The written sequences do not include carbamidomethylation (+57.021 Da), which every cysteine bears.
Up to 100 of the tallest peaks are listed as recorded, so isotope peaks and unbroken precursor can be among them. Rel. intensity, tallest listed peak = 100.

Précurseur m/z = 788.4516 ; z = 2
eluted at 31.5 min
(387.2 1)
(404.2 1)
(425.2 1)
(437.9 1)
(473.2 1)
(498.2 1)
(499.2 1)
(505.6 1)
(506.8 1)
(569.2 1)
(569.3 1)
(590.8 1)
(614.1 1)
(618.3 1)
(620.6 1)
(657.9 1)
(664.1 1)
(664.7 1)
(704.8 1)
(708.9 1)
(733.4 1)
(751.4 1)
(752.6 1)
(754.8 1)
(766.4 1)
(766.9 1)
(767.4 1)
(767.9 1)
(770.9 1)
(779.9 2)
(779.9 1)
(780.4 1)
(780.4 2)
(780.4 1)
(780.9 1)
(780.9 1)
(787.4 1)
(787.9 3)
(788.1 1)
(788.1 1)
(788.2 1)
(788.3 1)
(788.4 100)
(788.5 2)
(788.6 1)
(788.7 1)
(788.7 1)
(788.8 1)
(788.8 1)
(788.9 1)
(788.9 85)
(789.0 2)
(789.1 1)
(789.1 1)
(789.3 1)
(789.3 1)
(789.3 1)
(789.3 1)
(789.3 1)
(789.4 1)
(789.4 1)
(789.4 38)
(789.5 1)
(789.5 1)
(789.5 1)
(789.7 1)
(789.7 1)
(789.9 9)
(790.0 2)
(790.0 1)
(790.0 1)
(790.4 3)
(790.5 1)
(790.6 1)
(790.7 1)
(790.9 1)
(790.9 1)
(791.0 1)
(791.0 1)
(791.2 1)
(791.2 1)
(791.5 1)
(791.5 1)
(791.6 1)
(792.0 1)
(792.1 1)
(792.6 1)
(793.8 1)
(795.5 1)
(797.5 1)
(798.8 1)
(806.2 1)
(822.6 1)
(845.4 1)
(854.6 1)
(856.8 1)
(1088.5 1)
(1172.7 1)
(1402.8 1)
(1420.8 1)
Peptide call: RVNQAIYLITTGAR - very likely
Elemental formula: C69H118N22O20
Matched intensity: 2%
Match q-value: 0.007
Measured neutral mass: 1574.889 Da
Identified fragments: 404.2 y4, 618.3 y6 +IT, 498.2 b4, 569.3 b5 +A, 845.4 b7 +IY, 1172.7 b10 +LIT, 387.2 y4-NH3, 1402.8 y13-NH3

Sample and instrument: This sample is of Euglena gracilis origin. Sample conditions: strain: NIES-48; material: cells; treatment: anaerobic (sealed, dark, no shaking, 2 days); medium: nitrogen-free modified Cramer-Myers medium pH 3.5; extract: K-epsilon-GG ubiquitin remnant peptide enrichment; method: timsTOF HT, 60 min gradient, DDA. Digestion was done with trypsin. Expect fragment mass errors of up to 0.5 m/z.